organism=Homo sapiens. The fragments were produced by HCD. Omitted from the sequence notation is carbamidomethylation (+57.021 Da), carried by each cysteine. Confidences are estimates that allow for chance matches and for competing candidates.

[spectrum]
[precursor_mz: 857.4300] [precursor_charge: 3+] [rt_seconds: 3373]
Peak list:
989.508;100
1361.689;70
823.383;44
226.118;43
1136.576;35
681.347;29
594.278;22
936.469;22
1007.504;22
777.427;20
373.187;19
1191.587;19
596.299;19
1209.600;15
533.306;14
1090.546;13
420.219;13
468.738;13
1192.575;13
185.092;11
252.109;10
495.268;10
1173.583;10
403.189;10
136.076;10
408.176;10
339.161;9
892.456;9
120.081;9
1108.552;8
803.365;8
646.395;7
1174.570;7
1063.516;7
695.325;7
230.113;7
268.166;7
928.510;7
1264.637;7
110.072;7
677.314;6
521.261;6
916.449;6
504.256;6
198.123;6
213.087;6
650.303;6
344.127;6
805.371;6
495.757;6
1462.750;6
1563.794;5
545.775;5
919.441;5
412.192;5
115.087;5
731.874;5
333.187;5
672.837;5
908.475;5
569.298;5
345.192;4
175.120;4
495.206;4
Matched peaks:
175.120  y1+
333.187  y3+
420.219  y4+
533.306  y5+
646.395  y6+
777.427  y7+
892.456  y8+
989.508  y9+
1136.576  y10+
1264.637  y11+
1361.689  y12+
681.347  y12++
731.874  y13++
1563.794  y14+
252.109  b2+
495.206  b4+
594.278  b5+
695.325  b6+
823.383  b7+
412.192  b7++
936.469  b8+
468.738  b8++
1007.504  b9+
504.256  b9++
1108.552  b10+
1209.600  b11+
403.189  y4-NH3+
672.837  y12-NH3++
677.314  b6-H2O+
339.161  b6-H2O++
805.371  b7-H2O+
919.441  b8-NH3+
1090.546  b10-H2O+
545.775  b10-H2O++
1191.587  b11-H2O+
1192.575  b11-NH3+
596.299  b11-H2O++
908.475  a8+
185.092  int. PD-CO
198.123  int. PQ-CO
213.087  int. PD
226.118  int. PQ
230.113  int. TQ
344.127  int. PDM
373.187  int. PQF
110.072  imm. H
120.081  imm. F
Possible peptides:
1. HNGWVTQIATTPQFPDMILSASR (99%)
Modifications: none; Theoretical neutral mass: 2569.2747 Da; Error: -2.6 ppm; Bond coverage: 19 of 22; Taxon: Homo sapiens; Measured neutral mass: 2569.268 Da